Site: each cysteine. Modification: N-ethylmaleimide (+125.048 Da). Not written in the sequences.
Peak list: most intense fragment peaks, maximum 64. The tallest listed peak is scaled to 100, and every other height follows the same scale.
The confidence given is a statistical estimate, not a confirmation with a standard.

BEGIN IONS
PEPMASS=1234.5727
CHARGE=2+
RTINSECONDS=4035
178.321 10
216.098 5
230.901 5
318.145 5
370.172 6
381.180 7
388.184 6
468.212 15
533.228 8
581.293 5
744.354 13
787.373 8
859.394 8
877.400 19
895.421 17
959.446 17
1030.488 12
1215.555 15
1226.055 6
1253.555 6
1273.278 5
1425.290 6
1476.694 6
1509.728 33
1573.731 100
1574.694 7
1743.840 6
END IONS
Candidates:
1. SQATYSSGLPNFGQAGSAYLSSM[Oxidation]K, high
Error: -0.7 ppm | Matched intensity: 87% | Backbone bonds with an ion: 12 of 23 | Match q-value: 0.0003 | Source protein: BY PROTMAP: gi|342320526|gb|EGU12466.1| ATP dependent helicase [Rhodotorula glutinis ATCC 204091] (FGENESH: predicted gene_7.148, A0A0K3CH32) | Residues: 973-996 | Precursor neutral mass: 2467.131 Da
Peak annotations: b2 (216.098), b4-H2O (370.172), y3 (381.180), b4 (388.184), y4 (468.212), b5-H2O (533.228), y5 (581.293), y6 (744.354), y15²⁺ (787.373), b9-H2O (877.400), b9 (895.421), y9 (959.446), y10 (1030.488), y12 (1215.555), p-NH3²⁺ (1226.055), b12 (1253.555), y14 (1476.694), y15-CH4SO (1509.728), y15 (1573.731), y17 (1743.840)

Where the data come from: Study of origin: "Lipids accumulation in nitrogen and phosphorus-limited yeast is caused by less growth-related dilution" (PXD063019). The study's record names Yarrowia lipolytica and Rhodotorula toruloides. Recorded for this sample: strain: IFO0880; material: cells; method: label-free data-dependent acquisition, Orbitrap Fusion Lumos. Digestion of the proteins employed trypsin. Spectra were acquired by HCD fragmentation.